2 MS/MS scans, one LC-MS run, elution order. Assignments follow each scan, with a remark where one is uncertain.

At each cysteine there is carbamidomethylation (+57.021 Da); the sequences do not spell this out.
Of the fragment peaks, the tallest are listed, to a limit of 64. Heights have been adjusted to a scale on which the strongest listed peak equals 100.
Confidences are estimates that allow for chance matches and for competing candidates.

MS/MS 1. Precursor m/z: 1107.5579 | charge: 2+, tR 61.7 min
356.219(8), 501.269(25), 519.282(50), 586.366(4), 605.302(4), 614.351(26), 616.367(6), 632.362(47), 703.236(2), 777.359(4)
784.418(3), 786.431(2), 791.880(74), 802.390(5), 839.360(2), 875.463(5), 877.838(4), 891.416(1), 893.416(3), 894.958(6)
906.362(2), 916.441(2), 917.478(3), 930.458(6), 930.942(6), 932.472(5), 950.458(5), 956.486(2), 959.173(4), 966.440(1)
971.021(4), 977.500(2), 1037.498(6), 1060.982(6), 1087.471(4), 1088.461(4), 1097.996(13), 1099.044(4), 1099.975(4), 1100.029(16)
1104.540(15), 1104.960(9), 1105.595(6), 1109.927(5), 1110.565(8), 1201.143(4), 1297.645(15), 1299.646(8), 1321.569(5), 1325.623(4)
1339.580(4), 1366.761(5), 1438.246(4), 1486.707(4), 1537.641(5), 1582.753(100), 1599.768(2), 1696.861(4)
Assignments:
- 356.219: b3
- 501.269: b4-H2O
- 519.282: b4
- 614.351: b5-H2O
- 632.362: b5
- 786.431: b7
- 791.880: y15++
- 802.390: y7
- 916.441: y8
- 917.478: b8
- 956.486: b9-H2O
- 977.500: y18-H2O++
- 1099.044: precursor-NH3++
- 1297.645: y12
- 1582.753: y15
First choice: [Acetyl]-SILYIPGMGPLNNEDVTNPK 40%

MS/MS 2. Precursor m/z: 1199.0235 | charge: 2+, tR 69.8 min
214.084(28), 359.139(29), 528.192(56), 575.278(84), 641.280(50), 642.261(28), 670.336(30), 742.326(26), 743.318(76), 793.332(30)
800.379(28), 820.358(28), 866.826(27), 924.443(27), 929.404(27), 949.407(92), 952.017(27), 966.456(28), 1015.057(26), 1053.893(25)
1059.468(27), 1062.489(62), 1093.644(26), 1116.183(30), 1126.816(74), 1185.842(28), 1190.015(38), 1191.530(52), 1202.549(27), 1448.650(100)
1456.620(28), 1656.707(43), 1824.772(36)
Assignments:
- 528.192: b4
- 575.278: y5
- 641.280: b5
- 742.326: b6
- 820.358: y7
- 924.443: b8-H2O
- 949.407: y8
- 1062.489: y9
- 1190.015: precursor-H2O++
- 1448.650: b12
First choice: [Delta:H(2)C(2)]-NEEELTSLDDYIENMGENQK 40%

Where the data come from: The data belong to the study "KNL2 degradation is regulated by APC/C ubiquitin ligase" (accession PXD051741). The sample under study is from Arabidopsis thaliana. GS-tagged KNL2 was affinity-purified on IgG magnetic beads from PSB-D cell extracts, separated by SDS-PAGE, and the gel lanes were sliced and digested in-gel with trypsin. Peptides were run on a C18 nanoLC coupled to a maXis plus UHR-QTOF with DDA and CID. Experimental condition: extract: IgG bead affinity purification, in-gel tryptic digest. Peptides were produced with trypsin as the protease. Acquired on maXis.